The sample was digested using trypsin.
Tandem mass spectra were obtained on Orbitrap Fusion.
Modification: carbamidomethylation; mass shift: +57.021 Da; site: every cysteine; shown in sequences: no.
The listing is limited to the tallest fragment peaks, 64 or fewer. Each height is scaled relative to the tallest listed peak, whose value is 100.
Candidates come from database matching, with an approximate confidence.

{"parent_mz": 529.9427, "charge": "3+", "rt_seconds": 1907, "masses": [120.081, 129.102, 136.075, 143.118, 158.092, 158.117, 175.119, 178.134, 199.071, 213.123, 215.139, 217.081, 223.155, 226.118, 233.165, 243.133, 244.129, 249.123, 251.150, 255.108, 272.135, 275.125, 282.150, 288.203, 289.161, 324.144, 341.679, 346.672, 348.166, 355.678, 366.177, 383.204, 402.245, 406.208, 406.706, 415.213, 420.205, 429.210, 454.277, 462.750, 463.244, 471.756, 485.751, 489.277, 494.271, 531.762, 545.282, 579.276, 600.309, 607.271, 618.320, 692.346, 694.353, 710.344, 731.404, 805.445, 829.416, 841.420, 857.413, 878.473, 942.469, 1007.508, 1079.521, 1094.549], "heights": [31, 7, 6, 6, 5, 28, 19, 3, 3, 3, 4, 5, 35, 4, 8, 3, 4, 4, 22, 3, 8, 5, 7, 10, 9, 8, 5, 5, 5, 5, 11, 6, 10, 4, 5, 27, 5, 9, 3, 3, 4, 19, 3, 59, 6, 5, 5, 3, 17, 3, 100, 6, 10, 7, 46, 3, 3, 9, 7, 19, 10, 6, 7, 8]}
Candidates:
  HIDKSEFLESLNR: 99%
Calculated monoisotopic mass: 1586.8053 Da
Bond coverage: 11 of 12
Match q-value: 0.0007
Matched peaks:
immonium F: 120.08
y1-NH3+: 158.09
y1+: 175.12
internal SE-H2O: 199.07
internal LE-CO: 215.14
internal SE: 217.08
a2+: 223.16
internal LE: 243.13
internal DK: 244.13
b2+: 251.15
y2-NH3+: 272.14
b5-H2O++: 282.15
y2+: 289.16
b6-H2O++: 346.67
b3-H2O+: 348.17
b6++: 355.68
b3+: 366.18
y3+: 402.25
b7-H2O++: 420.21
b7++: 429.21
b8++: 485.75
y4+: 489.28
b4+: 494.27
y5-H2O+: 600.31
y5+: 618.32
b6+: 710.34
y6+: 731.40
a7+: 829.42
b7+: 857.41
y7+: 878.47
y8+: 1007.51
y9+: 1094.55